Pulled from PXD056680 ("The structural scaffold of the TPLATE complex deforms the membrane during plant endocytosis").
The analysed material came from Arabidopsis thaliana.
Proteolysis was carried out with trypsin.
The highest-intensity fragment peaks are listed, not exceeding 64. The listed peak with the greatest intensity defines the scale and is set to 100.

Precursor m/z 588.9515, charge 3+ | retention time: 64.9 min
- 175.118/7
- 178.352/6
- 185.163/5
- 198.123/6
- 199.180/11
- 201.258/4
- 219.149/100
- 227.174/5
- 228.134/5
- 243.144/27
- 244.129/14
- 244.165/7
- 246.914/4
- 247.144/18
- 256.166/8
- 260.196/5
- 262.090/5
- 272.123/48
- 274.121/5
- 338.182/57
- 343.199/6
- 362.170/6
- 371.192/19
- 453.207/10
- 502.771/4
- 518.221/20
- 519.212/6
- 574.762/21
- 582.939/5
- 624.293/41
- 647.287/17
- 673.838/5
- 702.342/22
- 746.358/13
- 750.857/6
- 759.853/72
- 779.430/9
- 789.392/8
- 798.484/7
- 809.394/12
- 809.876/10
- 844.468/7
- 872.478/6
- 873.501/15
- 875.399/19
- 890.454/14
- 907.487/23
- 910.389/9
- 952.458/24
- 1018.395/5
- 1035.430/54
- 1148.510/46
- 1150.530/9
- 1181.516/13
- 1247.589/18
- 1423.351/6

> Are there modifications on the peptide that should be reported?
Yes. Present: carbamidomethylation on C8 and carbamidomethylation on H11.

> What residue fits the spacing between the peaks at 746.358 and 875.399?
Peak-to-peak difference 129.041; matches glutamate (E), residue mass 129.043.

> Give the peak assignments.
y1 175.118 | a2 219.149 | b2 247.144 | internal GVV 256.166 | internal VDG 272.123 | internal IC[Carbamidomethyl] 274.121 | y2 338.182 | b3 362.170 | internal VDGV 371.192 | y3 453.207 | y7^2 518.221 | y8^2 574.762 | parent-H2O^3 582.939 | y9^2 624.293 | y4 647.287 | y10^2 673.838 | y11^2 702.342 | y5 746.358 | y12-H2O^2 750.857 | y12^2 759.853 | y13^2 809.394 | y6 875.399 | b8 890.454 | y7-NH3 1018.395 | y7 1035.430 | y8 1148.510 | y9 1247.589

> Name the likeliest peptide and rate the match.
FVDGVVIC[Carbamidomethyl]EVH[Carbamidomethyl]DYR 90%

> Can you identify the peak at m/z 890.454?
Assignment for m/z 890.454: b8, i.e. the first 8 residues (FVDGVVIC), charge 1+.

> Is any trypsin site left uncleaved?
No.

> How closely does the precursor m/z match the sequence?
+1.5 ppm, based on a calculated m/z of 588.9506.

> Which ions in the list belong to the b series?
b2, b3 and b8.